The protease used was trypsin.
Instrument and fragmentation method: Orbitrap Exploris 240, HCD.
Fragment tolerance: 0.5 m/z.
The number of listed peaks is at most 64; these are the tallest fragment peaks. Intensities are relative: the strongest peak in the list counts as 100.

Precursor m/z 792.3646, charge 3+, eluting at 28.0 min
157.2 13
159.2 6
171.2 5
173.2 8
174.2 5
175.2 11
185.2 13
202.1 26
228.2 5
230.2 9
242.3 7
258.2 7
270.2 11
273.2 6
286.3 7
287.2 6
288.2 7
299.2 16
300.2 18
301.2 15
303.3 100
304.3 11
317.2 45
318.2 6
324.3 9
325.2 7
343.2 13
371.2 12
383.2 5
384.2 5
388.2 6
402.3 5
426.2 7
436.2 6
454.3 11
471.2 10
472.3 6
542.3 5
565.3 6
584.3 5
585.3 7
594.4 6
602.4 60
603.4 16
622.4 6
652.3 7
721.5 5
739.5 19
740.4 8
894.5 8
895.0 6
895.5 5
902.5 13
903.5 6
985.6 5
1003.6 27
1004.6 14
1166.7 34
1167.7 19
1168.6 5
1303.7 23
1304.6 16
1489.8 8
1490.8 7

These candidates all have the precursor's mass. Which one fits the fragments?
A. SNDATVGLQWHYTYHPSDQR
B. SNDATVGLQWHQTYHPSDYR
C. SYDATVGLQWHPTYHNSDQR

A, sequence SNDATVGLQWHYTYHPSDQR.

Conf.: 0.99
Assignments: y(2) at 303.3; y(5) at 602.4; b(3) at 317.2; y(9) at 1166.7; y(8) at 1003.6; b(2) at 202.1; y(10) at 1303.7; y(6) at 739.5; y(9) isotope at 1167.7; b(3)-NH3 at 300.2; y(10) isotope at 1304.6; b(3)-H2O at 299.2; y(5) isotope at 603.4; y(8) isotope at 1004.6; y(1)-H2O at 157.2; b(2)-NH3 at 185.2; y(7) at 902.5; b(4)-NH3 at 371.2; y(1) at 175.2; b(5)-H2O at 471.2; y(14)++ at 894.5; y(11) at 1489.8; y(10)++ at 652.3; y(11) isotope at 1490.8; y(2)-NH3 at 286.3; y(5)-NH3 at 585.3; Imm-W at 159.2; y(7) isotope at 903.5; b(4) at 388.2; y(6)-H2O at 721.5